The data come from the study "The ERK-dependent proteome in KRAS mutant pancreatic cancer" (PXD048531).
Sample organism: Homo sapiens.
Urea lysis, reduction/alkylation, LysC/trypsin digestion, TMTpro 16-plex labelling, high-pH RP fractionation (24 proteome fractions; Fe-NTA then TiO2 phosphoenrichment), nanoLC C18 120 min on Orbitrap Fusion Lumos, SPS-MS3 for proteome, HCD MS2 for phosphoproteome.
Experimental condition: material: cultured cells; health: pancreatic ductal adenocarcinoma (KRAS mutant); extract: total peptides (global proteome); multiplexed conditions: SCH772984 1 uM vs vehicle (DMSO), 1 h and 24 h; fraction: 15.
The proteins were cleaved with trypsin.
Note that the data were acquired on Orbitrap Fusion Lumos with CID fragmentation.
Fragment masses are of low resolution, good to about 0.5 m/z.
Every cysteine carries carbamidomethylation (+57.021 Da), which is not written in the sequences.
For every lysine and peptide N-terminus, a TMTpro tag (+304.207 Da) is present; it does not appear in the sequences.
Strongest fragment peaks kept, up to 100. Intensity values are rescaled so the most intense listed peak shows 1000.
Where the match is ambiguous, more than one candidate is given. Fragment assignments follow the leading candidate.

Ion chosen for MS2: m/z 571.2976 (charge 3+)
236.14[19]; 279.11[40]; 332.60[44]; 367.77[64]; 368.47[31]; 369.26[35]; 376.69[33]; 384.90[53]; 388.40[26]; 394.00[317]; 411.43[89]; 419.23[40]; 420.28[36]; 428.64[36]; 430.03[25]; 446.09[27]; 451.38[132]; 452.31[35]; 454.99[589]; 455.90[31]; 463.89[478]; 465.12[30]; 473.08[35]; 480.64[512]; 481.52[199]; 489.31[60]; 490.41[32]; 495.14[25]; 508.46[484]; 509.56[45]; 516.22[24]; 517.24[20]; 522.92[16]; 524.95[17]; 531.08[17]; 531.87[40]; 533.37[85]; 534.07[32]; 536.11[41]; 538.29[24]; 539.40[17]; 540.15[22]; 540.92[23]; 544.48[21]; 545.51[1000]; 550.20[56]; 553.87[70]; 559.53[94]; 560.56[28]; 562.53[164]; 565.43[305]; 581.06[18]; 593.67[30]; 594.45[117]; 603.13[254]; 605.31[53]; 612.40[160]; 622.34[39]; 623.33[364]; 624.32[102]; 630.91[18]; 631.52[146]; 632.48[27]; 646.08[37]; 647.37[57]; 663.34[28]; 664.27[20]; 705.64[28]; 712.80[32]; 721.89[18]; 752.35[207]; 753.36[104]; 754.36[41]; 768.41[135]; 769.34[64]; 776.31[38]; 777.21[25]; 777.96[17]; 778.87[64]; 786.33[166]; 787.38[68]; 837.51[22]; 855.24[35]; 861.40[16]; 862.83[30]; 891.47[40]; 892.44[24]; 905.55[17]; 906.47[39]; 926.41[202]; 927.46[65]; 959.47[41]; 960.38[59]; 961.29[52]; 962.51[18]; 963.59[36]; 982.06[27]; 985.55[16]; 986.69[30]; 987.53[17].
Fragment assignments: 394.00: y4++ | 451.38: y1+ | 452.31: y1+ 13C | 454.99: b6-H2O++ | 463.89: b6++ | 508.46: y2+ | 509.56: y2+ 13C | 545.51: b7++ | 565.43: prec-H2O+++ | 594.45: y8++ | 603.13: b8++ | 605.31: y3-H2O+ | 612.40: a3+ | 623.33: y3+ | 624.32: y3+ 13C | 631.52: b9++ | 768.41: b4+ | 769.34: b4+ 13C | 786.33: y4+ | 787.38: y4+ 13C | 926.41: b6+
Proposed sequence: GYDQSAYDGK, high
Molecular formula: C63[13C]14H116N14[15N]4O25 | Intensity explained: 58% | From protein: HLA class I histocompatibility antigen, C alpha chain (HLA-C, P10321) | Organism: Homo sapiens